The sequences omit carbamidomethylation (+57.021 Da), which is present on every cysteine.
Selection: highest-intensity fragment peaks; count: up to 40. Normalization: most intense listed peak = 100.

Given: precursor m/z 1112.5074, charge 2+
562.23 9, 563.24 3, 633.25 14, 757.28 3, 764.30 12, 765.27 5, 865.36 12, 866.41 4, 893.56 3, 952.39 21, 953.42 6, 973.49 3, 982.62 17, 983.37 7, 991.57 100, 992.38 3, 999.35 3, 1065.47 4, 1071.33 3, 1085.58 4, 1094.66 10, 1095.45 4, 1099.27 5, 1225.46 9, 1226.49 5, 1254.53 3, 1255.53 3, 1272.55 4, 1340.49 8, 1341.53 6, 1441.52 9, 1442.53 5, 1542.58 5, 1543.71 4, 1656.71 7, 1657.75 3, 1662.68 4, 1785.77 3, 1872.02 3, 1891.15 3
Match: ELPVENTTDCLSTMANICR
Confidence: very high, 99%
Mods: only the fixed ones
Molecular formula: C89H150N26O34S3
Theoretical neutral mass: 2222.9970 Da
Mass error: +1.5 ppm
Intensity explained: 80%
Bond coverage: 13 of 18
Residues whose order the peaks leave open: E1-L2, P3-V4, N16-R19
Explained peaks:
m/z 562.23: y4+
m/z 633.25: y5+
m/z 764.30: y6+
m/z 865.36: y7+
m/z 952.39: y8+
m/z 1065.47: y9+
m/z 1225.46: y10+
m/z 1340.49: y11+
m/z 1441.52: y12+
m/z 1542.58: y13+
m/z 1656.71: y14+
m/z 1785.77: y15+
m/z 893.56: y15++
m/z 991.57: y17++
m/z 999.35: b9+
m/z 1272.55: b11+
m/z 1662.68: b15+
m/z 982.62: y17-H2O++
m/z 1254.53: b11-H2O+
m/z 1255.53: b11-NH3+
m/z 563.24: y4+ M+1
m/z 953.42: y8+ M+1
m/z 1226.49: y10+ M+1
m/z 1543.71: y13+ M+1
m/z 1657.75: y14+ M+1

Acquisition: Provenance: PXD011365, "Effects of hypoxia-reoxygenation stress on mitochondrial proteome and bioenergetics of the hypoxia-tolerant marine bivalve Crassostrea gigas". Organism: Magallana gigas. Recorded for this sample: material: gill mitochondria; extract: phosphoprotein-enriched mitochondrial proteins. The proteins were cleaved with trypsin. The fragment scans are low resolution (about ±0.5 m/z).